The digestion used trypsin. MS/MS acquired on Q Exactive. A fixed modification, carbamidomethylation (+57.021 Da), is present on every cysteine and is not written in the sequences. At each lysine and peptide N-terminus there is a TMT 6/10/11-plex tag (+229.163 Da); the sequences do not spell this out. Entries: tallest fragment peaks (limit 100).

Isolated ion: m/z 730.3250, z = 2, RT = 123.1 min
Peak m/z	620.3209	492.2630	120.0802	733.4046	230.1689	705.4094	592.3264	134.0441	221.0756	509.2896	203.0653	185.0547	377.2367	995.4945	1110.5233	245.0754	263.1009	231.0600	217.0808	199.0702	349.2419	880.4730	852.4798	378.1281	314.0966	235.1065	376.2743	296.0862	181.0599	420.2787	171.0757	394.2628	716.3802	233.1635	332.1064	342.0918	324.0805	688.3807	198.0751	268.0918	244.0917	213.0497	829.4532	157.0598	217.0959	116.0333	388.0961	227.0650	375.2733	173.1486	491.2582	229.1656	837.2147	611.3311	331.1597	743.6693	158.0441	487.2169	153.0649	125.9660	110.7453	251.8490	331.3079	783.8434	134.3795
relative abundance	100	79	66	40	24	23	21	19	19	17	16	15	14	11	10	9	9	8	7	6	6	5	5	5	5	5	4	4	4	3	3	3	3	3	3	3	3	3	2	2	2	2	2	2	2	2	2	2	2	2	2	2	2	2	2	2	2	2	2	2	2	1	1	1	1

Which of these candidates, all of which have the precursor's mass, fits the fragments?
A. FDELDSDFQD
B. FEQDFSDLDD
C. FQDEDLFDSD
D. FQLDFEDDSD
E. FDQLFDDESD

Choice E (FDQLFDDESD). Tally of matched b and y ions: 3 for A, 2 for B, 4 for C, 5 for D and 9 for E.

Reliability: very high
Peak annotations:
y1 134.0441
y2 221.0756
b1 377.2367
b2 492.2630
b3 620.3209
b4 733.4046
b5 880.4730
b6 995.4945
b7 1110.5233
y1-H2O 116.0333
y2-H2O 203.0653
y3-H2O 332.1064
b4-NH3 716.3802
a1 349.2419
a3 592.3264
a4 705.4094
a5 852.4798
internal-ES-H2O 199.0702
internal-ES 217.0808
internal-DE-H2O 227.0650
internal-DD 231.0600
internal-FD-CO 235.1065
internal-DQ 244.0917
internal-DE 245.0754
internal-FD 263.1009
internal-FDD 378.1281
immonium F 120.0802
whole tag 230.1689